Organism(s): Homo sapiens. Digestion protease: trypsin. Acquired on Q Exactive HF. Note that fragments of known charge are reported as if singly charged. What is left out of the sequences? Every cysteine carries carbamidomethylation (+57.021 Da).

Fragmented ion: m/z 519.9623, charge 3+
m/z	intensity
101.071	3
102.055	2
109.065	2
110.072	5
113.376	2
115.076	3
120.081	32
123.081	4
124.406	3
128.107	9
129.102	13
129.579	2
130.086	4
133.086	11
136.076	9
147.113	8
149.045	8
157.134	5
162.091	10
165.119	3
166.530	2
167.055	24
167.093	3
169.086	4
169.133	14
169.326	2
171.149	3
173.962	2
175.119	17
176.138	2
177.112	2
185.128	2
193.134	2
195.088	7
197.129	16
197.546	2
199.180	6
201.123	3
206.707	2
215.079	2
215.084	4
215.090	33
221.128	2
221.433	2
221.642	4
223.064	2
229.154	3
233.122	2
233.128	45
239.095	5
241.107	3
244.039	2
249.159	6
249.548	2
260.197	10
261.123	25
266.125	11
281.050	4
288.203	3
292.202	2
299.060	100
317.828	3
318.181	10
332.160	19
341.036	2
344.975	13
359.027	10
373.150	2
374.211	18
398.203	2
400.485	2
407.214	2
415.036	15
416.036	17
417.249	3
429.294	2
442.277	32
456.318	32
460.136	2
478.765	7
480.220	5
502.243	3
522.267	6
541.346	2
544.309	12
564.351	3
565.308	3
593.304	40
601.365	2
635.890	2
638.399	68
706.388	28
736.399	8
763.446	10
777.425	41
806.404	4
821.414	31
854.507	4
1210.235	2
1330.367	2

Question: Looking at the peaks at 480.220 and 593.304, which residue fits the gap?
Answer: Gap 113.084: leucine or isoleucine (L/I), residue mass 113.084.

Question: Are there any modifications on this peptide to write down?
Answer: Yes. The peptide carries the following: deamidation on N5.

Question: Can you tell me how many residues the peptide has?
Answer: Peptide length = 15 residues.

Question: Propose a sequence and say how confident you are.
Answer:
1. GHAVN[Deamidated]LLDVPVPVAR | 0.98

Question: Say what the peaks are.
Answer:
175.119  y1
442.277  y4
221.642  y4++
541.346  y5
638.399  y6
195.088  b2
266.125  b3
480.220  b5
593.304  b6
706.388  b7
821.414  b8
167.093  a2
565.308  a6
110.072  imm H

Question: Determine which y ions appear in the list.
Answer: y1, y4, y5 and y6.

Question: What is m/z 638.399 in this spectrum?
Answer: The signal at m/z 638.399 is annotated y6: the last 6 residues (PVPVAR), charge 1+.